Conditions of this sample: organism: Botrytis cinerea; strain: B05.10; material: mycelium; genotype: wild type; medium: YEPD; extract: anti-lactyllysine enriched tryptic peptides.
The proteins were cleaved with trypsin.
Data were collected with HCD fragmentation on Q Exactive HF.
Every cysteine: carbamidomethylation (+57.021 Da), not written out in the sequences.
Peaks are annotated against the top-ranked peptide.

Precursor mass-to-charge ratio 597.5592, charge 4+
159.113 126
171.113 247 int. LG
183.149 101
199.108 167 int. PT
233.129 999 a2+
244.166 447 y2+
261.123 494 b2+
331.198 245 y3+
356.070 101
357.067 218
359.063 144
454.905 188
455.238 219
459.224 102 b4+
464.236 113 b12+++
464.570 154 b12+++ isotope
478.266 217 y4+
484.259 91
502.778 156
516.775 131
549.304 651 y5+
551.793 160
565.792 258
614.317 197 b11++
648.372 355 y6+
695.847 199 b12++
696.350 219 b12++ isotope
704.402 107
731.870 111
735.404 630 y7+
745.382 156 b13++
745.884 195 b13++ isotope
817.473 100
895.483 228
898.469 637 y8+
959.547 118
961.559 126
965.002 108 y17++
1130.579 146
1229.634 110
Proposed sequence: PYPTPLLGHHNYVYSVAFSPK
Estimated confidence: very high, 99%
Also possible: none
PTMs: none; Elemental formula: C115H163N27O29; Theoretical neutral mass: 2386.2110 Da; Intensity explained: 69%; Backbone bonds with an ion: 11 of 20; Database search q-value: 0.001; Measured neutral mass: 2386.208 Da; Residues whose order the peaks leave open: P1-Y2, P3-T4, P5-N11, P20-K21